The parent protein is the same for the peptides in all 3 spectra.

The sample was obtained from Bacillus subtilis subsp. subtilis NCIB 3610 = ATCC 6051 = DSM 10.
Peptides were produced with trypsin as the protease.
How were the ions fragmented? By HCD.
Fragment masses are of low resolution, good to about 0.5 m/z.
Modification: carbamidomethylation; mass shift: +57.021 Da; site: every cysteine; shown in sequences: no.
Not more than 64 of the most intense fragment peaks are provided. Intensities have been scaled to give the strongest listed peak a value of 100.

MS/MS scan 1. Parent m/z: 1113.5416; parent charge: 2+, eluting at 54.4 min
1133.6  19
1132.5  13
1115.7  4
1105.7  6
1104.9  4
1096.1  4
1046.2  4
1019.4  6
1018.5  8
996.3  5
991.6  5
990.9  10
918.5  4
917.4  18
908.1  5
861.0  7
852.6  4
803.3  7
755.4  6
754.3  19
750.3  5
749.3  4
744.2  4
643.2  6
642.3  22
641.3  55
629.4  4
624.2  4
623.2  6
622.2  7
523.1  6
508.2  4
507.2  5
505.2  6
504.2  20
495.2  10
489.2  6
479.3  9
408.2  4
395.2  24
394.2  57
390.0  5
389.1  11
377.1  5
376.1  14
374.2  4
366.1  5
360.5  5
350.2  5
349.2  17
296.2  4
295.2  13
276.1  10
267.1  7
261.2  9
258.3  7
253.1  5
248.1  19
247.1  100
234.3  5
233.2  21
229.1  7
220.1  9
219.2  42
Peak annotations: [(276.1, "y2 +EK"), (389.1, "y3 +L"), (504.2, "y4 +D"), (641.3, "y5 +H"), (754.3, "y6 +I"), (917.4, "y7 +Y"), (1018.5, "y8 +T"), (1132.5, "y9 +N"), (990.9, "y17(2+)"), (247.1, "b2 +VF"), (394.2, "b3 +F"), (507.2, "b4 +I"), (622.2, "b5 +D"), (229.1, "b2-18"), (376.1, "b3-18"), (489.2, "b4-18"), (219.2, "a2"), (366.1, "a3"), (479.3, "a4"), (505.2, "y4 isotope"), (642.3, "y5 isotope"), (755.4, "y6 isotope"), (918.5, "y7 isotope"), (1019.4, "y8 isotope")]
Candidate: VFFIDGSNDVNTYIHDLEK
Estimated confidence: 0.99

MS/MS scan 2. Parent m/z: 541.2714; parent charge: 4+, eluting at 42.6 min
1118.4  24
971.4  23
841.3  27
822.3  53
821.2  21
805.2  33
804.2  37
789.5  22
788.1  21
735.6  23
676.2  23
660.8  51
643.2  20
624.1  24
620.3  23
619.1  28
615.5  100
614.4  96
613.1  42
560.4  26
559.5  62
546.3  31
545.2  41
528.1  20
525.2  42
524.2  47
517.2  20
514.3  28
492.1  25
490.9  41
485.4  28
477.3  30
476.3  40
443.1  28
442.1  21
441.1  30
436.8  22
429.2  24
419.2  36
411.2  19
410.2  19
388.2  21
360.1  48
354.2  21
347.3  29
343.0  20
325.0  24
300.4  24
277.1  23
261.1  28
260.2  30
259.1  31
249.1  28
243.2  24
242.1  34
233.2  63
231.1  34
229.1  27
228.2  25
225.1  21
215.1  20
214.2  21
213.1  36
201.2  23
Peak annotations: [(347.3, "y3 +SIK"), (476.3, "y4 +E"), (613.1, "y5 +H"), (841.3, "y7 +EV"), (559.5, "y9(2+) +FE"), (545.2, "b5"), (676.2, "b6 +M"), (804.2, "b7 +Q"), (242.1, "y2-18"), (514.3, "b9-18(2+)")]
Candidate: GKPDFMQIQFEEVHESIK
Estimated confidence: 0.99

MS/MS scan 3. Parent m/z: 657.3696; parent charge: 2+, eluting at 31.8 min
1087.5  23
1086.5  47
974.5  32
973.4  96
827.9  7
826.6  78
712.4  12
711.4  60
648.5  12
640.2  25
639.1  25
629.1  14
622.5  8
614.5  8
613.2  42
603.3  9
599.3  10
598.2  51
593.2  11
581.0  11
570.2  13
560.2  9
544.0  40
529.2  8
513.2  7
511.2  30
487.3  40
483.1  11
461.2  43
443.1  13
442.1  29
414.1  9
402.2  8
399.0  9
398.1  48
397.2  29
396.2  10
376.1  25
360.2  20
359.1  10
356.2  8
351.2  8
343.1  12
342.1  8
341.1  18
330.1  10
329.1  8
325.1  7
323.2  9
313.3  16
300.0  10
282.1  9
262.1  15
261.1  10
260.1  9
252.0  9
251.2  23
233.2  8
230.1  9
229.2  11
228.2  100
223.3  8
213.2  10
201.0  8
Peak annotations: [(360.2, "y3 +GKR"), (461.2, "y4 +T"), (598.2, "y5 +H"), (711.4, "y6 +I"), (356.2, "y6(2+)"), (826.6, "y7 +D"), (973.4, "y8 +F"), (487.3, "y8(2+)"), (1086.5, "y9 +L"), (544.0, "y9(2+)"), (629.1, "y11(2+) +AV"), (228.2, "b3 +GAV"), (341.1, "b4 +L"), (603.3, "b6 +FD"), (343.1, "y3-17"), (323.2, "b4-18"), (648.5, "precursor-18(2+)"), (599.3, "y5 isotope"), (712.4, "y6 isotope"), (974.5, "y8 isotope"), (1087.5, "y9 isotope")]
Candidate: GAVLFDIHTGKR
Estimated confidence: 0.99

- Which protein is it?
  6-carboxyhexanoate--CoA ligase (bioW, P53559).

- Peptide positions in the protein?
  GKPDFMQIQFEEVHESIK (56-73), GAVLFDIHTGKR (124-135), VFFIDGSNDVNTYIHDLEK (228-246).

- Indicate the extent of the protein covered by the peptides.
  49/259 residues (19%).